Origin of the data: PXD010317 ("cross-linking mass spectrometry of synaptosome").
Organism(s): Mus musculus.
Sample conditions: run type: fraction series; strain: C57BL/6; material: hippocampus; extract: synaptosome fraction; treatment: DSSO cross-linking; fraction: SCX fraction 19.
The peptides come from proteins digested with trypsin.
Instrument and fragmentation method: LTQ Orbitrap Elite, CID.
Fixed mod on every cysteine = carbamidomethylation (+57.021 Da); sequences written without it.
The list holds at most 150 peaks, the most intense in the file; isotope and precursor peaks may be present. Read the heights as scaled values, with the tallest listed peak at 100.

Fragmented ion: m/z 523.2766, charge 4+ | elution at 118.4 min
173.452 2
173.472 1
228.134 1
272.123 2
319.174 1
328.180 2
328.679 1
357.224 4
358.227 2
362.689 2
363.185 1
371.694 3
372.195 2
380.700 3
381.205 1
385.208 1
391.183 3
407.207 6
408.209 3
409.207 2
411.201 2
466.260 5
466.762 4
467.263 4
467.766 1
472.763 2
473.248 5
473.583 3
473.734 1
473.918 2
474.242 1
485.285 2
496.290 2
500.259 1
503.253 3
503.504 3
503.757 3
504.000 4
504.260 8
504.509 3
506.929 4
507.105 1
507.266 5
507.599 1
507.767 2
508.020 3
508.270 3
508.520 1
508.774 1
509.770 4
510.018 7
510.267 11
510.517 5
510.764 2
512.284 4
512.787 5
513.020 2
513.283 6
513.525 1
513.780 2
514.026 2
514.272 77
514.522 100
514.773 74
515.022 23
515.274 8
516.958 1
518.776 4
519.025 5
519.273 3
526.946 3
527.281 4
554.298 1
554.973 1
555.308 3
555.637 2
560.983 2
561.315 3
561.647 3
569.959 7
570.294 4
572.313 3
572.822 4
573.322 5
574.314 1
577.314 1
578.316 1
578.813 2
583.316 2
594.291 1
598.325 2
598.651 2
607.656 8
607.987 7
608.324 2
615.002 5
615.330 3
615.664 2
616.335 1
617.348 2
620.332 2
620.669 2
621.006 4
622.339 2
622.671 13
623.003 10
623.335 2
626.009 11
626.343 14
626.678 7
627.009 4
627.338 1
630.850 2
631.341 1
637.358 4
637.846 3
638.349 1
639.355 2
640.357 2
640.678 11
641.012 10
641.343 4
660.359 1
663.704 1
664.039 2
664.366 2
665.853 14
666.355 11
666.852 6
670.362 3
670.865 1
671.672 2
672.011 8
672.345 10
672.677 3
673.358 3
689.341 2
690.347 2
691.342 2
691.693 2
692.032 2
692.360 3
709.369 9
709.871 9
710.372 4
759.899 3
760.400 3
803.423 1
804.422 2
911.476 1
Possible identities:
  QRSLSTSGESLYHVLGLDK [90%]
Modified residues: none
Calculated monoisotopic mass: 2089.0804 Da
Intensity explained: 16%
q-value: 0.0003
From protein: DnaJ homolog subfamily C member 5 (Dnajc5, P60904)
Location: 6-24
Taxon: Mus musculus
Measured neutral mass: 2089.077 Da
Order not fixed by the main ion series: Q1-L4, S10-L11, Y12-K19
Annotation: 472.763 y8^2, 572.822 y10^2 +SL, 665.853 y12^2 +GE, 709.369 y13^2 +S, 473.248 y13^3, 759.899 y14^2 +T, 506.929 y14^3, 803.423 y15^2 +S, 485.285 b4, 572.313 b5 +S, 673.358 b6 +T, 760.400 b7 +S, 380.700 b7^2, 409.207 b8^2 +G, 473.734 b9^2 +E, 554.298 b5-H2O, 328.180 b6-H2O^2, 371.694 b7-H2O^2, 518.776 precursor-H2O^4, 519.025 precursor-NH3^4, 328.679 b6-H2O^2 isotope, 372.195 b7-H2O^2 isotope, 381.205 b7^2 isotope, 473.583 y13^3 isotope, 473.918 y13^3 2nd isotope, 507.266 y14^3 isotope, 507.599 y14^3 2nd isotope, 519.273 precursor-NH3^4 isotope, 573.322 y10^2 isotope, 666.355 y12^2 isotope, 666.852 y12^2 2nd isotope, 709.871 y13^2 isotope, 710.372 y13^2 2nd isotope